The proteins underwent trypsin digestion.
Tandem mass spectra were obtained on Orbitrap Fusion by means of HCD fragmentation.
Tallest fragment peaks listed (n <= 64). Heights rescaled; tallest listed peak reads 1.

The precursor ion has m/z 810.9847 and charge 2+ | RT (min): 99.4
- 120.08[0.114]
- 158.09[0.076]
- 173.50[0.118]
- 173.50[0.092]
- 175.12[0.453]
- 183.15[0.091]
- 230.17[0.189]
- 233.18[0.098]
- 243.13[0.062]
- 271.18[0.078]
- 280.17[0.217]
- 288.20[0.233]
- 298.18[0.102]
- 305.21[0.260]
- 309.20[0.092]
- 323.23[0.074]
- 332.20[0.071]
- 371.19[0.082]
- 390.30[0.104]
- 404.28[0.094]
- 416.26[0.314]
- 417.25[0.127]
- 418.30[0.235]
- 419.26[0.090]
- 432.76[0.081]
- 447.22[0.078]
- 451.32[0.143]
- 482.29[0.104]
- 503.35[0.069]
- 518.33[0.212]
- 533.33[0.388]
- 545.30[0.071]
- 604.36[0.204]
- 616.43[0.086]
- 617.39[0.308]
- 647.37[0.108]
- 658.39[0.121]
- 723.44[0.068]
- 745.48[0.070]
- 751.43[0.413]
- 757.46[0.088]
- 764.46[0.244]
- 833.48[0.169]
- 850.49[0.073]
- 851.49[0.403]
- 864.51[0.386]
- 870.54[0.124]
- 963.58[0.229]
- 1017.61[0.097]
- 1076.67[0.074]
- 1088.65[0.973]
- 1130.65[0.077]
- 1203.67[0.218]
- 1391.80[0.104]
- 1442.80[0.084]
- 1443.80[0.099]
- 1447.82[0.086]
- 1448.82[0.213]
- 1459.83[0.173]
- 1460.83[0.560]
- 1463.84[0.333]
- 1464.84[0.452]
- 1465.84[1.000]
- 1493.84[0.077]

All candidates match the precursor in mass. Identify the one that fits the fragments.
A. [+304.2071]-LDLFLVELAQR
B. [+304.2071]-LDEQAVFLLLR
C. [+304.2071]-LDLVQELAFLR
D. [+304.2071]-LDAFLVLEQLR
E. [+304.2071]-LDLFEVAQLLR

Answer D: [+304.2071]-LDAFLVLEQLR.

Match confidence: secure
Assigned peaks: 120.08 imm(F); 158.09 y1-NH3; 175.12 y1; 243.13 int(LE); 271.18 y2-NH3; 288.20 y2; 305.21 tag ion; 332.20 int(AFL); 371.19 int(LEQ); 390.30 a1; 416.26 y3; 418.30 b1; 447.22 int(DAFL); 533.33 b2; 545.30 y4; 604.36 b3; 658.39 y5; 723.44 a4; 751.43 b4; 757.46 y6; 864.51 b5; 870.54 y7; 963.58 b6; 1017.61 y8; 1076.67 b7; 1088.65 y9; 1203.67 y10